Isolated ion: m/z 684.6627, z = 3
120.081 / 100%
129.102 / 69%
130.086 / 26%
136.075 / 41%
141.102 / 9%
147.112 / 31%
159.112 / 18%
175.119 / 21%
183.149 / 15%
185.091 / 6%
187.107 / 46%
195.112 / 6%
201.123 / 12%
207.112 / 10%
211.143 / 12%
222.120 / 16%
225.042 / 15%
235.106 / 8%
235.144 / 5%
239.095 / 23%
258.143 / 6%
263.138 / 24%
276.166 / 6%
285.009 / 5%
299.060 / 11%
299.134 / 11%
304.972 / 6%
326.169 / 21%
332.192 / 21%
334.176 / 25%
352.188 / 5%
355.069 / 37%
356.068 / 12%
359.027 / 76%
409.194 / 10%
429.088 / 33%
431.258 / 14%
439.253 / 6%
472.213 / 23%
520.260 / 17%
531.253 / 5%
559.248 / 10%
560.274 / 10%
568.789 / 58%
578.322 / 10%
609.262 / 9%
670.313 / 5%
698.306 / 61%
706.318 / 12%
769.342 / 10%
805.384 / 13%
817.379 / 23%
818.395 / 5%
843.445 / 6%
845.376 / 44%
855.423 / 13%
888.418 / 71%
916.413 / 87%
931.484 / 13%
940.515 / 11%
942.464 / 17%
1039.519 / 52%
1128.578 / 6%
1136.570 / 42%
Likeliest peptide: AERDPEFAPPSNYFVGQK - 99%
Elemental formula: C93H134N24O29; Calculated monoisotopic mass: 2050.9749 Da; Mass error: -4.2 ppm; Explained intensity: 61%; Protein: Coiled-coil domain-containing protein 174 (Ccdc174, Q3U155); Position in protein: 385-402; Taxon: Mus musculus; Neutral mass: 2050.966 Da
Identified fragments:
120.081,imm(F)
916.413,b8+
888.418,a8+
129.102,y1-H2O+
698.306,b6+
568.789,y10++
1039.519,y9+
845.376,b7+
1136.570,y10+
136.075,imm(Y)
147.112,y1+
130.086,y1-NH3+
472.213,b4+
817.379,a7+
332.192,y3+
520.260,y9++
942.464,y8+
431.258,y4+
706.318,internal-PPSNYF
299.134,internal-PSN
560.274,y10-NH3++
578.322,y5+
559.248,internal-PPSNY
609.262,internal-PSNYF
258.143,y2-NH3+
195.112,internal-PP
185.091,internal-PS
670.313,a6+

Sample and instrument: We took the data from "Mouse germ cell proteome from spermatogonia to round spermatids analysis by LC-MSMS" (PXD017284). The specimen is from Mus musculus. The protein sample was treated with trypsin for digestion. Precursors were fragmented using HCD; instrument: Q Exactive HF.